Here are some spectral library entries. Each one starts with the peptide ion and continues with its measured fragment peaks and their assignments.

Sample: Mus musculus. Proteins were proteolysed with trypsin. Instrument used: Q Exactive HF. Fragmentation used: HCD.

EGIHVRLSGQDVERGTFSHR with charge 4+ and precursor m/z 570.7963
101.071 : 6 Imm-Q
102.055 : 6 a1
110.072 : 18 Imm-H
120.081 : 5 Imm-F
129.103 : 9
130.086 : 5
136.076 : 4
141.102 : 4
143.118 : 4
147.113 : 9
175.119 : 10 y1
187.072 : 3 b2
260.197 : 5
337.691 : 4 b6-H2O^2+
342.181 : 3
377.213 : 4
391.209 : 3
419.206 : 4 b4-H2O
424.583 : 3
433.913 : 4
441.715 : 4
466.937 : 4
496.009 : 16 y17^4+
496.259 : 20 y17^4+ iso1
502.264 : 4
509.625 : 3
524.282 : 3 y18^4+
524.533 : 3 y18^4+ iso1
535.795 : 6
538.536 : 4 y19^4+
538.786 : 6 y19^4+ iso1
543.316 : 6
544.785 : 11 y9^2+
547.302 : 3
551.292 : 4
556.310 : 3
561.794 : 6
562.042 : 10
562.290 : 14
562.536 : 5
562.784 : 6
565.308 : 5
566.294 : 83 p-H2O^4+
566.544 : 100 p-NH3^4+
582.299 : 7 y15^3+
587.806 : 4 b11-H2O^2+
598.264 : 4
602.299 : 5 y10^2+
615.324 : 21 y16^3+
640.859 : 9
650.374 : 5
661.010 : 24 y17^3+
676.890 : 9
694.836 : 4 y12^2+
699.027 : 3
705.368 : 5
711.352 : 4
717.716 : 5 y19^3+
738.347 : 4 y13^2+
773.378 : 3
775.401 : 6
839.417 : 4
874.467 : 3
882.434 : 5
Probability correct: 99%

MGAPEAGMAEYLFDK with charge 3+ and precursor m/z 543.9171
101.071 : 10
102.055 : 23 Imm-E
104.053 : 100 Imm-M
110.072 : 8
113.071 : 9
120.081 : 29 Imm-F
129.102 : 17 y1-H2O
130.065 : 17
130.086 : 12 y1-NH3
133.061 : 8
136.076 : 38 Imm-Y
141.066 : 14
143.118 : 9
147.113 : 26 y1
159.077 : 23
161.073 : 7 a2
173.092 : 13 EA-CO internal
187.072 : 19
189.069 : 16 b2
199.107 : 11 PE-CO internal
199.180 : 6
200.139 : 9
201.087 : 18 EA internal
201.122 : 7
217.137 : 6
227.102 : 26 PE internal
244.092 : 9
244.129 : 10 y2-H2O
249.159 : 8 YL-CO internal
260.106 : 10 b3
262.140 : 32 y2
277.154 : 8 YL internal
279.124 : 7
293.113 : 7 EY internal
298.140 : 26 APE internal
299.172 : 7
355.161 : 11 GAPE internal
364.151 : 15 AEY internal
372.187 : 6
388.168 : 6
409.209 : 43 y3
486.202 : 22 b5
504.242 : 6
522.294 : 24 y4
539.250 : 6 YLFD internal
574.323 : 7
586.266 : 13 a7
596.249 : 10 b7-H2O
614.261 : 33 b7
629.352 : 9
629.839 : 12
638.351 : 9
676.382 : 11
685.358 : 44 y5
723.405 : 14
723.898 : 6
745.306 : 9 b8
757.388 : 6
796.388 : 7 y6-H2O
814.401 : 28 y6
885.436 : 45 y7
903.511 : 12
1034.544 : 14
1147.627 : 8
Probability correct: 99%